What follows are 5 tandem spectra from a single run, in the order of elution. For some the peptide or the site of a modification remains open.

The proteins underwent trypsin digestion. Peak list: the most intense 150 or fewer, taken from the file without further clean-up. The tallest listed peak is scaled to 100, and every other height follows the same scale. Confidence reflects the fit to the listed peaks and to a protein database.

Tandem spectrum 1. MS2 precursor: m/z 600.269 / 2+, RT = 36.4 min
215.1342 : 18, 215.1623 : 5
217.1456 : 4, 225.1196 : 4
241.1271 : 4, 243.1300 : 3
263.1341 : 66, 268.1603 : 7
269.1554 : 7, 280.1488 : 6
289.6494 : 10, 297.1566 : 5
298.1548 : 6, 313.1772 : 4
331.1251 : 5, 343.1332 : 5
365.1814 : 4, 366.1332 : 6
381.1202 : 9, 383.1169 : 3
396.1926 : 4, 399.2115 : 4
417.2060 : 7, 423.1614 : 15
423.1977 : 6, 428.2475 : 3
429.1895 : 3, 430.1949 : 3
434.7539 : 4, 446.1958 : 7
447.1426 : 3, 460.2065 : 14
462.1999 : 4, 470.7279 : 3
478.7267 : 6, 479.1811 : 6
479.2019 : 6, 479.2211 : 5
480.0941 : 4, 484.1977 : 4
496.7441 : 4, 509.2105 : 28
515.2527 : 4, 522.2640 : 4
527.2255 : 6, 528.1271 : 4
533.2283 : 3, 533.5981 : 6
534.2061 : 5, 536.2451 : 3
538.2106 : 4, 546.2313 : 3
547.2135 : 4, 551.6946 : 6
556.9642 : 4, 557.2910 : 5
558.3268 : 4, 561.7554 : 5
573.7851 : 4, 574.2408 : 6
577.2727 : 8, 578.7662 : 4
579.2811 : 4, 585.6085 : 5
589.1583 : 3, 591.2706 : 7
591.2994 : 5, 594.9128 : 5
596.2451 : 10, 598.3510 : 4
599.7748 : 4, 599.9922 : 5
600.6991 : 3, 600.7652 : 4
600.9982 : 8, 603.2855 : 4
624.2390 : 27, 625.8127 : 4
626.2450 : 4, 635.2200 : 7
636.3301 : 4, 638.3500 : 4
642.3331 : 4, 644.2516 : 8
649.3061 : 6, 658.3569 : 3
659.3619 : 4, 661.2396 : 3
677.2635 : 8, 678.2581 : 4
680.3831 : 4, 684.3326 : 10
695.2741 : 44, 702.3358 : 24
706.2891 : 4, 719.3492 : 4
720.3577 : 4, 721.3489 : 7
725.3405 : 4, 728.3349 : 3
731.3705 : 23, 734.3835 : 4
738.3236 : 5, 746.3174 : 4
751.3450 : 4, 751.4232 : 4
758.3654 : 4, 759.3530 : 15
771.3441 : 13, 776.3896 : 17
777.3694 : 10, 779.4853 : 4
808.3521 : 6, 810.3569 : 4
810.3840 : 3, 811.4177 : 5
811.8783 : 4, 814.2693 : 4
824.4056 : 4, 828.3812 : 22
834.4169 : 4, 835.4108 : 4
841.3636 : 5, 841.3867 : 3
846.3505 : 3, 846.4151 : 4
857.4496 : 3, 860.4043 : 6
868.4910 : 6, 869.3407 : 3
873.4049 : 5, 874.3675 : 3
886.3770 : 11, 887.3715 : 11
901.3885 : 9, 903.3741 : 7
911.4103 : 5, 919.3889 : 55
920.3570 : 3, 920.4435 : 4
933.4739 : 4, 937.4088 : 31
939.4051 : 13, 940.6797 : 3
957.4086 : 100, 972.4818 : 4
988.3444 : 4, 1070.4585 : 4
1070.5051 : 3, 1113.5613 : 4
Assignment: ELADKYGC(+57.02)PF
Estimated probability: 99%
Close rivals: none close
PTMs: carbamidomethylation on C8 | Molecular formula: C54H78N12O17S | Calculated mass: 1198.5329 Da
Annotation:
- 957.4086: y8
- 263.1341: y2
- 919.3889: b8-H2O
- 937.4088: b8
- 509.2105: b9-NH3++
- 702.3358: b6-H2O
- 215.1342: a2
- 759.3530: b7-H2O
- 423.1614: y3
- 460.2065: b8-H2O++
- 771.3441: y6
- 939.4051: y8-H2O
- 886.3770: y7
- 777.3694: b7
- 381.1202: internal YGC(+57.02)
- 591.2706: precursor-H2O++
- 527.2255: y9-NH3++
- 479.2019: y8++
- 557.2910: b5
- 225.1196: b2-H2O
- 428.2475: internal LADK
- 869.3407: y7-NH3
- 1070.5051: y9
- 243.1300: b2
- 429.1895: b4

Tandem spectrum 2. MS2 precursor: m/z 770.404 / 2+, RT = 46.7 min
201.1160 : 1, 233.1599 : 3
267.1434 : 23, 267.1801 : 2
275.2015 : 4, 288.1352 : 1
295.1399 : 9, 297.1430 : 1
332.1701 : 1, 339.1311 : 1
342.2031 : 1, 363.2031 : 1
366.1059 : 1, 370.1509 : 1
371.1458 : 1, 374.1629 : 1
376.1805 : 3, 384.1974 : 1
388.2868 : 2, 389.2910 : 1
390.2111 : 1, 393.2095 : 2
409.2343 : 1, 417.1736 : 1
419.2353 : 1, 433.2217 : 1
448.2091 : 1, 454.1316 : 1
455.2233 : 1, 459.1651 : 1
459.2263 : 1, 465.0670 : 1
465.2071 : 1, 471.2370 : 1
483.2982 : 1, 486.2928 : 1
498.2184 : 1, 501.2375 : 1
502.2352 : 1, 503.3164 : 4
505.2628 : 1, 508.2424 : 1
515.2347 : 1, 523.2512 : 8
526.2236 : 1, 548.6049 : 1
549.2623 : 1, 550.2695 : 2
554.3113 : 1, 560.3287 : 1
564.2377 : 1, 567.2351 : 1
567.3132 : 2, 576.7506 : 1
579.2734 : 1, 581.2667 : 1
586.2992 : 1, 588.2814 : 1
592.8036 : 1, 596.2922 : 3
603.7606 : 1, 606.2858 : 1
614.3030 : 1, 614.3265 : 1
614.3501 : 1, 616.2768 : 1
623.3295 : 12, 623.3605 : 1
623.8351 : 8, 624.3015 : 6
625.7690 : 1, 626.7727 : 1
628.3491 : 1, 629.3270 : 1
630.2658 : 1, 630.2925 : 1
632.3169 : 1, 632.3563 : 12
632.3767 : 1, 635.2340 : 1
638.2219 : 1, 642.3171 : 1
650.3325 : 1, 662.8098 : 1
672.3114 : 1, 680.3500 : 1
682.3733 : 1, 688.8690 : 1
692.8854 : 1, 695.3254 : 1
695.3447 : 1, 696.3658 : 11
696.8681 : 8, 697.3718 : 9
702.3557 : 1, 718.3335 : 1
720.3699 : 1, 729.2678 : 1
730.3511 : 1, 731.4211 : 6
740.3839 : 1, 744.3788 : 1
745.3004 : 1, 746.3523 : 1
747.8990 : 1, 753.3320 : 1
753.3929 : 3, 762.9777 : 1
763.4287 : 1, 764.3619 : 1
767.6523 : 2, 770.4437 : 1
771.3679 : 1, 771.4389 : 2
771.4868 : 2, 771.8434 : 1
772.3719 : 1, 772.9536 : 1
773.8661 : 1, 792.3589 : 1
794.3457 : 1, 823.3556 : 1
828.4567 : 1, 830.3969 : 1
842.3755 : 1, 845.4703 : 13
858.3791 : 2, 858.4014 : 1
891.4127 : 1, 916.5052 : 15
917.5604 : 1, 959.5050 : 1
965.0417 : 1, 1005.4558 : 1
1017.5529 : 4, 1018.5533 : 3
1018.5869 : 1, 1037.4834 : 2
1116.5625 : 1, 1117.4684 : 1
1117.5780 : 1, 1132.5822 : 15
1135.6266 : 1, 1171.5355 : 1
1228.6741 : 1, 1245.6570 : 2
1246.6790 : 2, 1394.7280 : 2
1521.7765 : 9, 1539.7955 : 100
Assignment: unassigned

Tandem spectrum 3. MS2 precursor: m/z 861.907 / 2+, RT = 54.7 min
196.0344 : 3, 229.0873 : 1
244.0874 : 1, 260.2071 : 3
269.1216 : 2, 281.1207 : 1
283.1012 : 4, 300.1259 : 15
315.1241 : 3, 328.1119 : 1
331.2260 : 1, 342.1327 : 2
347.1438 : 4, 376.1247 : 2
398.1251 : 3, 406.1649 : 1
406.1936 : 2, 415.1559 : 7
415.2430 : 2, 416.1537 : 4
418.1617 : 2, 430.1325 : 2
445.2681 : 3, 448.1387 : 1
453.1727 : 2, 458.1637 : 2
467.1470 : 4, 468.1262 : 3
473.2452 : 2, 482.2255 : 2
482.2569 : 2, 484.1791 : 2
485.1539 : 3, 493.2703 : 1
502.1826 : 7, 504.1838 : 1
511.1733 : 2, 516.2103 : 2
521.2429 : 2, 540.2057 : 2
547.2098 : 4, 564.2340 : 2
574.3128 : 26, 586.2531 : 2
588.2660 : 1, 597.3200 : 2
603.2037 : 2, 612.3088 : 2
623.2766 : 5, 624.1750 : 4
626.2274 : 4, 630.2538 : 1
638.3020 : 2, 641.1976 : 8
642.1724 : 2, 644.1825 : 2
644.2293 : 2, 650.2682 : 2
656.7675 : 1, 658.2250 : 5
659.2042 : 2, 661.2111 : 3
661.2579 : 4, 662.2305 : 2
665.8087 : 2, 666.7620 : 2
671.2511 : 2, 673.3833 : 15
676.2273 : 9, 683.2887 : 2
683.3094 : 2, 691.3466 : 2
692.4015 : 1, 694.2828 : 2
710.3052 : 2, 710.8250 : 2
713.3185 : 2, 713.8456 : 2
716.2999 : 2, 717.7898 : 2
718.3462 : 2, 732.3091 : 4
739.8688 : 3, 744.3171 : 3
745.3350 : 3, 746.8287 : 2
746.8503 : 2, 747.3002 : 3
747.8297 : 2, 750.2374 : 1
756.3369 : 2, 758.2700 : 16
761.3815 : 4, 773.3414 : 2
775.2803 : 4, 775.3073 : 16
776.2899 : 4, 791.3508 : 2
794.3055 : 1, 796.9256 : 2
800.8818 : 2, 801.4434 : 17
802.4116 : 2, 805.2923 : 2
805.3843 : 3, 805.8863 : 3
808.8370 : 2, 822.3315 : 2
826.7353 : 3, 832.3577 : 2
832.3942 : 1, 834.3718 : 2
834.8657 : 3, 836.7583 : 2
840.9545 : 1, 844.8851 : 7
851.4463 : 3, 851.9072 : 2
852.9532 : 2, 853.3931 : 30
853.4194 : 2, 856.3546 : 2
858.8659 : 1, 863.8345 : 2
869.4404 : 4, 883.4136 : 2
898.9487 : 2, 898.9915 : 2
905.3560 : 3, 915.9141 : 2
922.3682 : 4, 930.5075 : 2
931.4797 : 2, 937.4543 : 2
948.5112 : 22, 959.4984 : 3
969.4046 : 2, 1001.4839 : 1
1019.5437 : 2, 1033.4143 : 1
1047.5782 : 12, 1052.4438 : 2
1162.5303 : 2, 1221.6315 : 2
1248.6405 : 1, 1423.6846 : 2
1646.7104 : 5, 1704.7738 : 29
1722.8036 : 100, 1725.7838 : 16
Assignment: no reliable match

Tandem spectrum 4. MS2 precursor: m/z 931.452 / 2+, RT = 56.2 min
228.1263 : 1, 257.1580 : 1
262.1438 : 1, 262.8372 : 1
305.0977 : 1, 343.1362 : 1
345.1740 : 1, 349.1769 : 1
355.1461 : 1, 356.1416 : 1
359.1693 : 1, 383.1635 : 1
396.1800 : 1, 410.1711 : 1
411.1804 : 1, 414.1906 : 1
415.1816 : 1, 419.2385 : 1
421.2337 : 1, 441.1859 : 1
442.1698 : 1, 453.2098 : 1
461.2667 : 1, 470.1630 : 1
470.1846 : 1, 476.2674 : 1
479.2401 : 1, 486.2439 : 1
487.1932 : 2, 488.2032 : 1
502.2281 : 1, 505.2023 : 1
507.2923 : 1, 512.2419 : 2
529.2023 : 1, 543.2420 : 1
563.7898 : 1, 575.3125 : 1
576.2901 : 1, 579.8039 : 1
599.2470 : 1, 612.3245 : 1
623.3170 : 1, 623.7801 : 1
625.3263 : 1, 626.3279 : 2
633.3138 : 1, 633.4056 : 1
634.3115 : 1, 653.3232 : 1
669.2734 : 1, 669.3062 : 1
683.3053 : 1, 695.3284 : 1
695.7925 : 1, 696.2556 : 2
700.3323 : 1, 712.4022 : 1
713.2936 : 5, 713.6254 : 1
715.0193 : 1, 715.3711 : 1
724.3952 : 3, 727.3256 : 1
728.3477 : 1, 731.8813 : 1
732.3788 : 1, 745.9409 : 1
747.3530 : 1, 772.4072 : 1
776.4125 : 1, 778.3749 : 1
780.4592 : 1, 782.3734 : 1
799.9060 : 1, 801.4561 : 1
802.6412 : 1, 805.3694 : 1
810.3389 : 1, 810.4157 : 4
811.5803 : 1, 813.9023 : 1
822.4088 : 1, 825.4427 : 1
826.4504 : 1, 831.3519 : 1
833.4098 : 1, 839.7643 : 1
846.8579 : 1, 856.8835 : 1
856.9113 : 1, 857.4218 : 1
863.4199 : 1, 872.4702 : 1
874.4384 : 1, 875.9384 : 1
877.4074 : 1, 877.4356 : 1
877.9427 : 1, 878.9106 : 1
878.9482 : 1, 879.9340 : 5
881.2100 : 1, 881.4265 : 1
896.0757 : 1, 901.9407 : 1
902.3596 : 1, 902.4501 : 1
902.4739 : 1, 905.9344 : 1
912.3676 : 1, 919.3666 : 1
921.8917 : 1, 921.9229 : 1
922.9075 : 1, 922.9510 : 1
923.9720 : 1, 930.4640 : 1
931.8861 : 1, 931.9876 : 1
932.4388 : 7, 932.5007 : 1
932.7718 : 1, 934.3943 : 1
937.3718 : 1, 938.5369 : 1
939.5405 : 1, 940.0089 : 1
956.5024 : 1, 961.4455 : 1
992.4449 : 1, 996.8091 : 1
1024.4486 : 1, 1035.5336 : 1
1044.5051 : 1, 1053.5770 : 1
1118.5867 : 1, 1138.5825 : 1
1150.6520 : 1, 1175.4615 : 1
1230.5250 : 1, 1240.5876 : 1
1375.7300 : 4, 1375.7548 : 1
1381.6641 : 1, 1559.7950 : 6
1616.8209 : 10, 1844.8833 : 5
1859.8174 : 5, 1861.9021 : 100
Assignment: NMGP(+15.99)APEPNLTVLYSSR
Estimated probability: 75%
Close rivals: NM(+15.99)GPAPEPNLTVLYSSR (confidence 20%)
The peaks do not settle the modification site.
Annotation (top candidate):
- 1861.9021: precursor
- 1616.8209: y15
- 1559.7950: y14
- 713.2936: b7
- 1375.7300: y12
- 724.3952: y6
- 487.1932: b5
- 512.2419: y4
- 696.2556: b7-NH3
- 922.9510: precursor-NH3++
- 874.4384: y16++
- 349.1769: y3
- 625.3263: y5
- 470.1630: b5-NH3
- 799.9060: y15-H2O++
- 825.4427: y7
- 1035.5336: y9-NH3
- 810.3389: b8
- 575.3125: y10++
- 715.3711: y13-NH3++
- 826.4504: y7 isotope
- 938.5369: y8

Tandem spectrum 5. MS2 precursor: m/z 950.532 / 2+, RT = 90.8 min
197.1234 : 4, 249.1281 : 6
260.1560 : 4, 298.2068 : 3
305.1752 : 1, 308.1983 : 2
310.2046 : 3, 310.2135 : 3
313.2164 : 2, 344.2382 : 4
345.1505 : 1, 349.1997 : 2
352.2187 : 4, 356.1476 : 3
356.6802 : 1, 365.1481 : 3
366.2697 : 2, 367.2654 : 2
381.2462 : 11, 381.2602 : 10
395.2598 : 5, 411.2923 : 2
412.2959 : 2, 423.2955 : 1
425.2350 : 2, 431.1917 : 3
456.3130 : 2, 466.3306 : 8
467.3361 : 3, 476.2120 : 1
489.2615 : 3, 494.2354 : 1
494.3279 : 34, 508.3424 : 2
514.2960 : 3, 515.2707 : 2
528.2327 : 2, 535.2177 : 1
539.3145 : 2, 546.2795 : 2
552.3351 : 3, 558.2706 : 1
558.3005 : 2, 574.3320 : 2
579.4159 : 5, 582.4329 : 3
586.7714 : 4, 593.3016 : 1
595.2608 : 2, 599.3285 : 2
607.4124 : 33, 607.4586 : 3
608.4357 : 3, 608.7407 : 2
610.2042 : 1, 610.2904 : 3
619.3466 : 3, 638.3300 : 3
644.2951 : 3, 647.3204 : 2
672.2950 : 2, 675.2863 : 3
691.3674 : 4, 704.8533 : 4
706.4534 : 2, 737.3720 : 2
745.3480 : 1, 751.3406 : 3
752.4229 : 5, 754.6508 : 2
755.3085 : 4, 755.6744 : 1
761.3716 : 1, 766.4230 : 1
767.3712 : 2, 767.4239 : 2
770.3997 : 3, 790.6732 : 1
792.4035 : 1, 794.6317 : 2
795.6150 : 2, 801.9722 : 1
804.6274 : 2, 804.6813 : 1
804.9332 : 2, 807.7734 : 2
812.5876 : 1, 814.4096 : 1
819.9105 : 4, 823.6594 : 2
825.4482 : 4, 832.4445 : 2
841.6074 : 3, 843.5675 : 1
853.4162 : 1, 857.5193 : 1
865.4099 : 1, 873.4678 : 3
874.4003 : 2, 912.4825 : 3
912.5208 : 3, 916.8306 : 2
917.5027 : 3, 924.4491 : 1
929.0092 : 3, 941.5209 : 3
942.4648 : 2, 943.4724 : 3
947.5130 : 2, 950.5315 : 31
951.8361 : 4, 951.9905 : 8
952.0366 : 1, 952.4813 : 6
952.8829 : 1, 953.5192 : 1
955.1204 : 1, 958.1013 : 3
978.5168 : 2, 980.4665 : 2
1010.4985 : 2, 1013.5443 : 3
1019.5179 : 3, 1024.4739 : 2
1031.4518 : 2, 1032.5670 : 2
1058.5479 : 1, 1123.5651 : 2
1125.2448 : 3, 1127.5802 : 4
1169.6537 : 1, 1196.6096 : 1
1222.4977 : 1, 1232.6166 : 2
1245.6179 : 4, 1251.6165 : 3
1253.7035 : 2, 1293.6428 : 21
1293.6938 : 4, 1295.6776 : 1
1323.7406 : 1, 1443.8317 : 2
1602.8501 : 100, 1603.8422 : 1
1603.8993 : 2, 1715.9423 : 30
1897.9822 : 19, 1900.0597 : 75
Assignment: none found